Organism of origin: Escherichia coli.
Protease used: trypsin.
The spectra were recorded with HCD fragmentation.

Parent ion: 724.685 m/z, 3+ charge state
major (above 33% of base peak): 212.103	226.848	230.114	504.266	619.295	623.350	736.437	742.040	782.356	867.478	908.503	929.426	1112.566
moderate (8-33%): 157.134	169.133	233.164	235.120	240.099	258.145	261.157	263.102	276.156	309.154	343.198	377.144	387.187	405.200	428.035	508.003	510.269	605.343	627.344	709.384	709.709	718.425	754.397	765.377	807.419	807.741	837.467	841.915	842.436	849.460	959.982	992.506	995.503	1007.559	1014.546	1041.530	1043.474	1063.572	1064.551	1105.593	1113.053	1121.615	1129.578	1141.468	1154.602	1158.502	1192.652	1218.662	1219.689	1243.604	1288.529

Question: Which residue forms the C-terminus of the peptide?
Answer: It is lysine (K).

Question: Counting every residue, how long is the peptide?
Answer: The peptide is 18 residues long.

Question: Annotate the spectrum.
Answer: 276.156 [y2 +EK], 405.200 [y3 +E], 504.266 [y4 +V], 619.295 [y5 +D], 782.356 [y6 +Y], 929.426 [y7 +F], 1043.474 [y8 +N], 1158.502 [y9 +D], 510.269 [b5], 623.350 [b6 +L], 736.437 [b7 +L], 867.478 [b8 +M], 1014.546 [b9 +F], 1129.578 [b10 +D], 1243.604 [b11 +N], 258.145 [y2-H2O], 387.187 [y3-H2O], 1141.468 [y9-NH3], 1288.529 [y10-NH3], 605.343 [b6-H2O], 718.425 [b7-H2O], 849.460 [b8-H2O], 157.134 [a2], 263.102 [FD internal], 377.144 [FDN internal]

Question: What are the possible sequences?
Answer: ALSHTLLMFDNFYDVEEK, probability 99%
Probably co-isolated: EQANVALMFLTGR (2+), giving 837.467 [y7], 908.503 [y8], 1121.615 [y10], 1192.652 [y11]